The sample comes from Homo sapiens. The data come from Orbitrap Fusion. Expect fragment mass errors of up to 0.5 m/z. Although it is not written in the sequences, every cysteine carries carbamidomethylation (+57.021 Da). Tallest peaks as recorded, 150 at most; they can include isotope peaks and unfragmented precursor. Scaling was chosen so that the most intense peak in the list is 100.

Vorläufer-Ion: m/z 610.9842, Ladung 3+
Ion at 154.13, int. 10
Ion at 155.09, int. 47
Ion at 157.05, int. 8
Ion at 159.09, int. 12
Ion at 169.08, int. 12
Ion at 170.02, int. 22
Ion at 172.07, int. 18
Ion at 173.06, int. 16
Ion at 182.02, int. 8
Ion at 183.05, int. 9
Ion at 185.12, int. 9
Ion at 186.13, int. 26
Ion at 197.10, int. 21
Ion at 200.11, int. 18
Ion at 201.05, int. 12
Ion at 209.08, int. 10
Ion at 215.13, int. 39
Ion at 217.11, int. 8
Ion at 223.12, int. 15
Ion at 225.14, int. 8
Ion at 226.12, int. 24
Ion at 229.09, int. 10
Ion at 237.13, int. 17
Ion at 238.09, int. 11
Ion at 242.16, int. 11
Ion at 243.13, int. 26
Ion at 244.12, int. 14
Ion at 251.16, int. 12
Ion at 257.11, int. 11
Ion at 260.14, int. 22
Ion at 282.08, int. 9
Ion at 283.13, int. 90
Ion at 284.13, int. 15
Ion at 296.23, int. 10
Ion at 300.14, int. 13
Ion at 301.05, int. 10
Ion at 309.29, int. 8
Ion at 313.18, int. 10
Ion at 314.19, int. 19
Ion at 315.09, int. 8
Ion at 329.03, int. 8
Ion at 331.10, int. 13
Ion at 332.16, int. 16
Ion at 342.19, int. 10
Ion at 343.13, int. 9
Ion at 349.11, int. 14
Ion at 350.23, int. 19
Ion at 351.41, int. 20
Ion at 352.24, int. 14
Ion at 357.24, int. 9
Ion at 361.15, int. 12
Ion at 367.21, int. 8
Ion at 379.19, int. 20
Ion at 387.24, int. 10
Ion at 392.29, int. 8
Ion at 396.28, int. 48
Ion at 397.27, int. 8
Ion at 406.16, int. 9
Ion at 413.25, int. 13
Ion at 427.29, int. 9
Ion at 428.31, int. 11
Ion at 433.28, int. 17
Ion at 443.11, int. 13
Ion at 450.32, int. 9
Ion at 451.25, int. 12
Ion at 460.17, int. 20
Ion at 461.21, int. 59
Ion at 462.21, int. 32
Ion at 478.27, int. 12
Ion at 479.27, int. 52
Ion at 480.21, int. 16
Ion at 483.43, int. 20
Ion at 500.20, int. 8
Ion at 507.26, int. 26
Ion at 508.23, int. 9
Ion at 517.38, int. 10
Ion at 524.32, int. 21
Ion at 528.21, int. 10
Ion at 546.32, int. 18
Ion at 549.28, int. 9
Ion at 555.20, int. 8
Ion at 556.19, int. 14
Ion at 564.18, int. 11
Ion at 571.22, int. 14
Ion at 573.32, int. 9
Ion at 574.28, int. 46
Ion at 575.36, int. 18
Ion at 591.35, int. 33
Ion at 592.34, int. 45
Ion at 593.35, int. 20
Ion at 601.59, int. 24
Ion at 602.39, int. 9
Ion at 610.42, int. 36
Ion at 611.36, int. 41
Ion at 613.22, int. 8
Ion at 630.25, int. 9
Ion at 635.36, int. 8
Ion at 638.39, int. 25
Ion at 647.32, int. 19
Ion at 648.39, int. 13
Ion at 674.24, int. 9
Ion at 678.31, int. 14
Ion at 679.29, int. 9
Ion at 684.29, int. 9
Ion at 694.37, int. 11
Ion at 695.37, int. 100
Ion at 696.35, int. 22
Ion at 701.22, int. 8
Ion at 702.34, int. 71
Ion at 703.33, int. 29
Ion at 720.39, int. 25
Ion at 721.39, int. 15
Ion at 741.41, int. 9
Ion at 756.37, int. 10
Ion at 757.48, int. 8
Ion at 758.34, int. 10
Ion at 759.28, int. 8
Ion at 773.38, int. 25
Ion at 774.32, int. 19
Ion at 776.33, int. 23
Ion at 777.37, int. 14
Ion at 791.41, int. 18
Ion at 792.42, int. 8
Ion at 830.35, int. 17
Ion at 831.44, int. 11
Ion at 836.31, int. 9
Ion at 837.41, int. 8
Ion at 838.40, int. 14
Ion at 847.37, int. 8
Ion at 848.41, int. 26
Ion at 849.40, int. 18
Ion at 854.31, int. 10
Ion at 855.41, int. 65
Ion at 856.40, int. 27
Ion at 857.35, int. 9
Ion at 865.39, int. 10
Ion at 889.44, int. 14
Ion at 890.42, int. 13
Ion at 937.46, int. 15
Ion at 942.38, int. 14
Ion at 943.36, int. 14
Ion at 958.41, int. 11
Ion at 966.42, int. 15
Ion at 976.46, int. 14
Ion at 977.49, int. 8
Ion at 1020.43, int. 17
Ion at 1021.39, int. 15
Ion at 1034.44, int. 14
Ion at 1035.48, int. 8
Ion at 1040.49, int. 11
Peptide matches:
  EIVHIQAGQCGNQIGAK[+8.0142] (0.50)
  EIVHLQAGQCGNQIGAK[+8.0142] (0.50)
These differ only by I and L, which have the same mass.
Precursor neutral mass: 1829.931 Da
Identified fragments under the best match: 155.09 y1; 226.12 y2; 283.13 y3; 396.28 y4; 524.32 y5; 638.39 y6; 695.37 y7; 855.41 y8; 428.31 y8^2+; 1040.49 y10; 243.13 b2; 342.19 b3; 479.27 b4; 592.34 b5; 720.39 b6; 791.41 b7; 848.41 b8; 976.46 b9; 225.14 b2-H2O; 461.21 b4-H2O; 574.28 b5-H2O; 702.34 b6-H2O; 773.38 b7-H2O; 215.13 a2; 314.19 a3; 397.27 y4 iso1; 480.21 b4 iso1; 575.36 b5-H2O iso1; 593.35 b5 iso1; 696.35 y7 iso1; 721.39 b6 iso1; 792.42 b7 iso1; 849.40 b8 iso1; 856.40 y8 iso1; 977.49 b9 iso1